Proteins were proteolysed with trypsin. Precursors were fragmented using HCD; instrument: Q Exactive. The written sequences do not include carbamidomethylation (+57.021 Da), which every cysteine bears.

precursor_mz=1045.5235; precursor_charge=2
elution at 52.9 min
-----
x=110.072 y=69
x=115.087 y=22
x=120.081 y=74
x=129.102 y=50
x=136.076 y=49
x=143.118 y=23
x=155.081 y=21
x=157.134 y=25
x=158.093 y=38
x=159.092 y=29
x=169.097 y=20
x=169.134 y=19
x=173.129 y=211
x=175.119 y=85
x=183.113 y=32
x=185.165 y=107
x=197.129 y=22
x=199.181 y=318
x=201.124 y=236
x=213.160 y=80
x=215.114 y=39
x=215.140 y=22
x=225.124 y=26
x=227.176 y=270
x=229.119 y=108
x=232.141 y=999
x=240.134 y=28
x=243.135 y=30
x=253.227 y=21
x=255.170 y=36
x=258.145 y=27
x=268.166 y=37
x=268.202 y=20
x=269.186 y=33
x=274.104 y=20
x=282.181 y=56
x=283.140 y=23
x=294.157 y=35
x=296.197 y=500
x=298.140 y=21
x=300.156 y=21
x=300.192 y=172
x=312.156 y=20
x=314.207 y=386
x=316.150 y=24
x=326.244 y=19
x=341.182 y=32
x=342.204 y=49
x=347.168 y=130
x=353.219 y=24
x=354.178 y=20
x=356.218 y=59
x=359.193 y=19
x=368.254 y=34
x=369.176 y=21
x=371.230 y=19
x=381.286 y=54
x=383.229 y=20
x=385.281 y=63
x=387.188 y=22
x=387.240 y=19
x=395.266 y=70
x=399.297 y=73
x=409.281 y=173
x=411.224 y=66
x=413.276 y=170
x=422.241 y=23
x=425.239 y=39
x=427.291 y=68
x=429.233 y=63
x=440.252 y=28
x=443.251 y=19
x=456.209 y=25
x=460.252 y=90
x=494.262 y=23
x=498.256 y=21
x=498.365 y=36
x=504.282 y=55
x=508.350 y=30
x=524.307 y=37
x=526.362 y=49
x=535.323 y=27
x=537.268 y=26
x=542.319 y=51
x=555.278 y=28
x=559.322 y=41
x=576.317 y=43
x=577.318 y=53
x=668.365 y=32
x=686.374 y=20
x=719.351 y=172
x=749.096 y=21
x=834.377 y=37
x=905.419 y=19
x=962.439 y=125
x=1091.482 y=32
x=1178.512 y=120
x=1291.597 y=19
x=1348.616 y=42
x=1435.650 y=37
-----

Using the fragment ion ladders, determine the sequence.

The precursor, m/z 1045.5235 with charge state 2+, has neutral mass 2089.032 Da.

y series, reading in from the C-terminus, initial value water plus a proton (19.018):
y1 175.119: +156.101 = R
y2 232.141: +57.022 = G
y3 347.168: +115.027 = D
y4 460.252: +113.084 = L/I
y5 559.322: +99.070 = V
y6 719.351: +160.029 = C(+57.02)
y7 834.377: +115.026 = D
y8 905.419: +71.042 = A
y9 962.439: +57.020 = G
y10 1091.482: +129.043 = E
y11 1178.512: +87.030 = S
y12 1291.597: +113.085 = L/I
y13 1348.616: +57.019 = G
y14 1435.650: +87.034 = S
Gap between the last y ion and the whole peptide (MH+): 654.39 = a stretch that the mass alone does not identify

b ladder (N-terminus first), start = proton (1.007):
b2 227.176: +226.169 = tentatively L/I + L/I
b3 314.207: +87.031 = S
b4 427.291: +113.084 = L/I
b5 526.362: +99.071 = V

Joining the ladders at b 526.362 and y 1435.650: 129.03 = E

Reading, N- to C-terminus: [226.169 Da]SLVESGLSEGADCVLDGR (unresolved stretches are given as masses). Mass does not tell L from I, so L stands for either.

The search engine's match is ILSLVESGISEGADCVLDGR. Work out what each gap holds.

- IL: calculated 226.168, observed 226.169
Peptide mass: 2089.036 Da (calculated).

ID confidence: 99%
Explained peaks:
y2: 232.141
b3-H2O: 296.197
b3: 314.207
a2: 199.181
b2: 227.176
int LS: 201.124
int LS-CO: 173.129
b4-H2O: 409.281
int SLV: 300.192
y6: 719.351
int LSLV: 413.276
y3: 347.168
y9: 962.439
y11: 1178.512
int VE: 229.119
int LV-CO: 185.165
y4: 460.252
y1: 175.119
int LV: 213.160
a4: 399.297
b4: 427.291
int SLVE: 429.233
int SLV-H2O: 282.181
b5: 526.362
int LVE: 342.204
y13: 1348.616
y5: 559.322
y2-NH3: 215.114
y1-NH3: 158.093
y14: 1435.650
y7: 834.377
a5: 498.365
y10: 1091.482
int LS-H2O: 183.113
b5-H2O: 508.350
int SGI-H2O: 240.134
int SGI: 258.145
int VES: 316.150
int ESGI: 387.188
int VES-H2O: 298.140
int ESG: 274.104
y8: 905.419
y12: 1291.597